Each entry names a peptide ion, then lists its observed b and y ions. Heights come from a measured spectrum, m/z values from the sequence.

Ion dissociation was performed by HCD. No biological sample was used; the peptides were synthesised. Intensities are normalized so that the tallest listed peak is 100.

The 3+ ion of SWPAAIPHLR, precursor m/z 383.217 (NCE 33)
'175.119' '19' y1;
'213.135' '2' y3 2+;
'261.661' '14' y4 2+;
'274.119' '14' b2;
'288.203' '8' y2;
'318.203' '1' y5 2+;
'425.262' '9' y3;
'522.315' '100' y4;
'635.399' '12' y5;
'706.436' '36' y6;
'777.473' '41' y7

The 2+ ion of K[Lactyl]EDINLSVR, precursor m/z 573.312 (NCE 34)
'175.119' '47' y1;
'274.187' '4' y2;
'330.166' '20' b2;
'361.219' '20' y3;
'445.193' '32' b3;
'474.303' '12' y4;
'558.277' '3' b4;
'588.346' '35' y5;
'701.430' '32' y6;
'816.457' '100' y7;
'945.500' '50' y8

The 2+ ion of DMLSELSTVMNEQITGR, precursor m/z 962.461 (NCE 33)
'175.119' '12' y1;
'232.140' '12' y2;
'247.075' '51' b2;
'333.188' '21' y3;
'360.159' '22' b3;
'446.272' '11' y4;
'447.191' '7' b4;
'574.331' '15' y5;
'576.233' '9' b5;
'618.306' '2' y11 2+;
'689.317' '8' b6;
'703.373' '10' y6;
'776.349' '2' b7;
'817.416' '26' y7;
'839.427' '1' y15 2+;
'948.457' '82' y8;
'976.466' '1' b9;
'1047.525' '40' y9;
'1148.573' '46' y10;
'1235.605' '100' y11;
'1348.689' '41' y12;
'1477.732' '15' y13;
'1564.764' '19' y14

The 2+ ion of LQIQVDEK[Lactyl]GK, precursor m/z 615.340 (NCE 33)
'147.113' '21' y1;
'204.134' '10' y2;
'242.150' '100' b2;
'355.234' '8' b3;
'404.250' '24' y3;
'438.227' '2' y7 2+;
'483.293' '2' b4;
'533.293' '17' y4;
'648.320' '34' y5;
'747.388' '43' y6;
'875.447' '35' y7;
'988.531' '82' y8;
'1083.568' '3' b9;
'1116.589' '2' y9

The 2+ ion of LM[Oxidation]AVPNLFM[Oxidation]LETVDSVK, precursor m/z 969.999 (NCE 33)
'147.113' '21' y1;
'246.181' '1' y2;
'261.127' '74' b2;
'332.164' '100' b3;
'333.213' '5' y3;
'431.232' '9' b4;
'448.240' '3' y4;
'547.309' '3' y5;
'706.361' '3' y12 2+;
'777.399' '19' y7;
'890.483' '6' y8;
'1037.518' '5' y9;
'1411.714' '2' y12;
'1491.759' '3' b13;
'1508.766' '9' y13;
'1678.872' '8' y15

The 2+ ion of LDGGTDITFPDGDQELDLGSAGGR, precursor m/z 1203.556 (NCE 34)
'175.119' '10' y1;
'229.118' '8' b2;
'232.140' '2' y2;
'289.162' '5' y3;
'360.199' '4' y4;
'444.209' '7' b5;
'447.231' '5' y5;
'504.252' '14' y6;
'559.236' '15' b6;
'617.337' '46' y7;
'672.320' '3' b7;
'732.363' '12' y8;
'743.842' '4' y15 2+;
'845.448' '10' y9;
'974.490' '6' y10;
'1102.549' '20' y11;
'1189.537' '4' b12;
'1217.576' '5' y12;
'1274.597' '40' y13;
'1389.624' '6' y14;
'1486.677' '100' y15;
'1633.745' '19' y16;
'1734.793' '21' y17;
'1847.877' '4' y18

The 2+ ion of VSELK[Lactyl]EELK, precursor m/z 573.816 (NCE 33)
'147.113' '17' y1;
'187.108' '22' b2;
'260.197' '16' y2;
'316.150' '9' b3;
'359.703' '3' y5 2+;
'389.239' '10' y3;
'416.245' '8' y6 2+;
'429.234' '1' b4;
'518.282' '33' y4;
'524.282' '1' y8 2+;
'718.398' '53' y5;
'831.482' '53' y6;
'887.436' '1' b7;
'960.525' '55' y7;
'1047.557' '100' y8

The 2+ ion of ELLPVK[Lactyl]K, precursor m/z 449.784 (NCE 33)
'147.113' '8' y1;
'243.134' '29' b2;
'272.179' '39' y4 2+;
'328.721' '1' y5 2+;
'347.229' '71' y2;
'356.218' '1' b3;
'446.297' '19' y3;
'543.350' '100' y4;
'656.434' '17' y5;
'769.518' '1' y6

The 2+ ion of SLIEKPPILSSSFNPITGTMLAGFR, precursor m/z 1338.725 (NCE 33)
'175.119' '21' y1;
'201.123' '100' b2;
'314.207' '54' b3;
'443.250' '21' b4;
'450.246' '13' y4;
'563.330' '13' y5;
'668.398' '25' b6;
'852.440' '22' y8;
'953.487' '14' y9;
'1053.556' '83' y20 2+;
'1163.624' '72' y11;
'1277.667' '24' y12;
'1424.735' '16' y13;
'1598.800' '24' y15;
'1685.832' '45' y16;
'1798.916' '29' y17

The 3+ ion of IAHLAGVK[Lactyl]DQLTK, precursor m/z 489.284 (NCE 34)
'147.113' '49' y1;
'185.128' '9' b2;
'248.160' '50' y2;
'322.187' '78' b3;
'361.245' '23' y3;
'402.727' '20' y6 2+;
'435.271' '25' b4;
'452.261' '5' y7 2+;
'480.772' '10' y8 2+;
'489.303' '8' y4;
'506.309' '22' b5;
'563.330' '76' b6;
'604.330' '100' y5;
'662.398' '45' b7;
'804.446' '65' y6;
'1031.573' '7' y9;
'1144.657' '6' y10

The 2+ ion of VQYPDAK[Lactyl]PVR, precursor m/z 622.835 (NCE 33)
'175.119' '16' y1;
'228.134' '76' b2;
'371.240' '11' y3;
'391.198' '5' b3;
'427.740' '22' y7 2+;
'509.272' '7' y8 2+;
'571.356' '5' y4;
'642.393' '45' y5;
'757.420' '15' y6;
'854.473' '100' y7;
'1017.536' '58' y8